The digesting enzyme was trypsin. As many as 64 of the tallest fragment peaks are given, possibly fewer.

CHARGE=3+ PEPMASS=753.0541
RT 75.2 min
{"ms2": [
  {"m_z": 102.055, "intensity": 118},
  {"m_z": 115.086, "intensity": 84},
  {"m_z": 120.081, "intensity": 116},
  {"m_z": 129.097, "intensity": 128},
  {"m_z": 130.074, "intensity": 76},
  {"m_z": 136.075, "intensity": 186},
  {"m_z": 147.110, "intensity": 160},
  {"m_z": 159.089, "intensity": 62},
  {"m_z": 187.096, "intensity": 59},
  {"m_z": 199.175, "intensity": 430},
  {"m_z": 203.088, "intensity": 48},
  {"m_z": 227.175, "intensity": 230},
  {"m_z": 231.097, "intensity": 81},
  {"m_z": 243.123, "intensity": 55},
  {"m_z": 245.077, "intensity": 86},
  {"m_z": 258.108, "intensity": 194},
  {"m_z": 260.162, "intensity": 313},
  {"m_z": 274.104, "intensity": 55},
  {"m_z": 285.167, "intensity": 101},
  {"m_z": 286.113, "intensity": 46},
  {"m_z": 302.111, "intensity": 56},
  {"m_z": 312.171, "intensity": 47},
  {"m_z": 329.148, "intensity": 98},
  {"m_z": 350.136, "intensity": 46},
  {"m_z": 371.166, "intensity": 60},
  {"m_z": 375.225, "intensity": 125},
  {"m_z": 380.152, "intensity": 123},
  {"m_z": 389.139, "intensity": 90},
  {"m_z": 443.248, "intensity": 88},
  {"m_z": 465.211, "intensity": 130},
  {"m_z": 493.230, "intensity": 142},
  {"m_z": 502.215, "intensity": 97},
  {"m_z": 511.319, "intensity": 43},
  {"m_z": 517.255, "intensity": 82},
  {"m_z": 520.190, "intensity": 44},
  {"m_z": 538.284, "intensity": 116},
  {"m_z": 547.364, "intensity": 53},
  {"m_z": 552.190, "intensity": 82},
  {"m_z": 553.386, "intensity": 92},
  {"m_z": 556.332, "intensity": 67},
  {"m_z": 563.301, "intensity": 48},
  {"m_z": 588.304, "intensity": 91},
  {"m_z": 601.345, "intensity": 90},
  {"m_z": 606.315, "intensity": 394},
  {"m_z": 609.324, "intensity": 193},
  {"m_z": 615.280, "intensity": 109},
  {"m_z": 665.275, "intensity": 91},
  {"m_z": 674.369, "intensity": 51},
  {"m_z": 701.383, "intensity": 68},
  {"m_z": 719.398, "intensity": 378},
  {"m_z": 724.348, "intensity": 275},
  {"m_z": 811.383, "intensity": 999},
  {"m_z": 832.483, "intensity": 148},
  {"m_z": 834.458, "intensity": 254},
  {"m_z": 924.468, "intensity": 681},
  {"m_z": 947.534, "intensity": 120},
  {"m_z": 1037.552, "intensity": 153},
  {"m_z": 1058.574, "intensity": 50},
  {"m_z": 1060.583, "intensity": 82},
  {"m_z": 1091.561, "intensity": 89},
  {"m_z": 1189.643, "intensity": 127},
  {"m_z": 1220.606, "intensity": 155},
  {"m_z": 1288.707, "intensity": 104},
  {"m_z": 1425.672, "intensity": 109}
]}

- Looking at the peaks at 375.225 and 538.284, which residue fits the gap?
  Here the gap is 163.059, a match for tyrosine (Y) with its residue mass of 163.063.

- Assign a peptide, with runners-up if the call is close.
  IIYTDIISGDELLSDAYDLK
Match confidence: confident, 99%

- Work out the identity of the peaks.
  102.055 Imm-E | 136.075 Imm-Y | 227.175 b2 | 245.077 int(DE) | 274.104 int(SDA) | 350.136 int(DAY) | 375.225 y3 | 443.248 int(TDII) | 493.230 int(IYTD) | 538.284 y4 | 588.304 b5-H2O | 606.315 b5 | 609.324 y5 | 701.383 b6-H2O | 719.398 b6 | 724.348 y6 | 811.383 y7 | 832.483 b7 | 924.468 y8 | 1037.552 y9 | 1091.561 b10 | 1220.606 b11 | 1425.672 y13

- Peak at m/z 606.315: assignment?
  The peak at m/z 606.315 belongs to b5, i.e. the first 5 residues (IIYTD), charge 1+.

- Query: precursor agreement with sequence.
  Expected m/z 753.0544; deviation -0.4 ppm.

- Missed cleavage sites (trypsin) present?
  Missed sites: 0.

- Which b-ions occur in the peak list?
  b2, b5, b6, b7, b10 and b11.